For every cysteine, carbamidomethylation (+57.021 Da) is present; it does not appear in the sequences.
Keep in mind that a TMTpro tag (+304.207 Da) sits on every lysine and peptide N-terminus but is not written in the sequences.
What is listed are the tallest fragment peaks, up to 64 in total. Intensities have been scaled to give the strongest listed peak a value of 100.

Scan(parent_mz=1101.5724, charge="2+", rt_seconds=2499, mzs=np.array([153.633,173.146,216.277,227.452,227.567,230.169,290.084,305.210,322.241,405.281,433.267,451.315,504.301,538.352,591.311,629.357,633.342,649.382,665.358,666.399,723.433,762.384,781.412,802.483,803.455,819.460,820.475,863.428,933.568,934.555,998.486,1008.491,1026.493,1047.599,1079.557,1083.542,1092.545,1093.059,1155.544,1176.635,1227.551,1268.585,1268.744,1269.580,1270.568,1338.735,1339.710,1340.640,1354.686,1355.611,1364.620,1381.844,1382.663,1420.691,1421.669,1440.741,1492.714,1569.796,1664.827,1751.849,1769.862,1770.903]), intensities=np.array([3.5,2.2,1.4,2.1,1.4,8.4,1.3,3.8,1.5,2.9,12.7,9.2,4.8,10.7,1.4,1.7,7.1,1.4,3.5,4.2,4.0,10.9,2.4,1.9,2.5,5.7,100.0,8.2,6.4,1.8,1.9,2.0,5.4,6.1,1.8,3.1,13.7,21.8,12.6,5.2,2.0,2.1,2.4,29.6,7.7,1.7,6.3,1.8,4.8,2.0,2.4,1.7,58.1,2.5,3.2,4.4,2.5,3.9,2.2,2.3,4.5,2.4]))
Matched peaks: 451.315 is y1 +K, 538.352 is y2 +S, 666.399 is y3 +Q, 723.433 is y4 +G, 820.475 is y5 +P, 933.568 is y6 +I, 1047.599 is y7 +N, 1176.635 is y8 +E, 1339.710 is y9 +Y, 1440.741 is y10 +T, 1569.796 is y11 +E, 1769.862 is y13 +AE, 433.267 is b1 +Q, 504.301 is b2 +A, 633.342 is b3 +E, 762.384 is b4 +E, 863.428 is b5 +T, 1026.493 is b6 +Y, 1155.544 is b7 +E, 1269.580 is b8 +N, 1382.663 is b9 +I, 1664.827 is b12 +PGQ, 1751.849 is b13 +S, 649.382 is y3-NH3, 802.483 is y5-H2O, 803.455 is y5-NH3, 1008.491 is b6-H2O, 405.281 is a1, 1092.545 is parent-H2O^2, 1093.059 is parent-NH3^2, 305.210 is tag ion
What it could be:
#1 QAEETYENIPGQSK - 0.99
Calculated monoisotopic mass: 2201.1461 Da
Mass error: -7.2 ppm
Bond coverage: 13 of 13
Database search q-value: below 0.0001
Measured neutral mass: 2201.130 Da
Stretches of unproven order: none

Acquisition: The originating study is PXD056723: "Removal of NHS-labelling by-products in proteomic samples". Species in the dataset: Homo sapiens and Bos taurus. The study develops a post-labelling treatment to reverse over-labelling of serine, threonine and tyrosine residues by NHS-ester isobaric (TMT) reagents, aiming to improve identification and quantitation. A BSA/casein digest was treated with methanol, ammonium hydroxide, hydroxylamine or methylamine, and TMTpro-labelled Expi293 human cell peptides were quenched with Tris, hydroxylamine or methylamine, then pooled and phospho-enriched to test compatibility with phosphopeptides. Conditions of this sample: strain: Expi293; material: cell line tryptic peptides; treatment: Tris quench. Enzyme: trypsin. MS2 spectra: HCD, acquired on Orbitrap Ascend.